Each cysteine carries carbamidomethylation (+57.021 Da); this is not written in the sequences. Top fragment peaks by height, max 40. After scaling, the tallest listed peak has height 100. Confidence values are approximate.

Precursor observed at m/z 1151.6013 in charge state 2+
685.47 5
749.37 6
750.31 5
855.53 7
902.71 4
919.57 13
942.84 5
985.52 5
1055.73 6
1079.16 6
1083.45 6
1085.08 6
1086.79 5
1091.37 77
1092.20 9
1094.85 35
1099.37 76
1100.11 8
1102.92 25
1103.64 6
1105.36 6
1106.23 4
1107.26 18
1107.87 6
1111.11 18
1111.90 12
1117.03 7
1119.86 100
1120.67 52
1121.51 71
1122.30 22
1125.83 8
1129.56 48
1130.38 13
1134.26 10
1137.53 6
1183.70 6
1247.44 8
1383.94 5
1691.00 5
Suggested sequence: SNAIILSNNKQTVGIGAGQM[+15.9949]NR
P(correct): 90%
Modified residues: oxidation on M20 | Molecular formula: C94H164N32O33S | Matched intensity: 37% | Backbone bonds with an ion: 5 of 21 | Protein match: Bifunctional purine biosynthesis protein PurH (purH, P67543) | Position in protein: 395-416 | Organism: Staphylococcus aureus | Residues the ladder does not order: S1-L6, S7-K10, T12-V13, G14-I15, G16-R22
Ions assigned:
- y11, 1119.86
- y21-18^2, 1099.37
- y11 M+1, 1120.67
- y9, 919.57
- y12, 1247.44
- b11, 1183.70
- b10, 1055.73
- y7, 749.37
- y16, 1691.00
- b13, 1383.94

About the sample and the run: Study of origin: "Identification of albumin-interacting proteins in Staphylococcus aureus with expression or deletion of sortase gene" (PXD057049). This sample is of Staphylococcus aureus origin. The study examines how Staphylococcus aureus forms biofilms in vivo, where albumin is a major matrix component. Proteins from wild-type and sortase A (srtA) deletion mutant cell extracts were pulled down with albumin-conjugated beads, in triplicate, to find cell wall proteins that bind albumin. Sample conditions: genotype: srtA deletion; treatment: albumin bait; extract: albumin pull-down. Cleaved with trypsin. Acquisition: CID on LTQ Orbitrap Elite. Fragment tolerance: 0.5 m/z.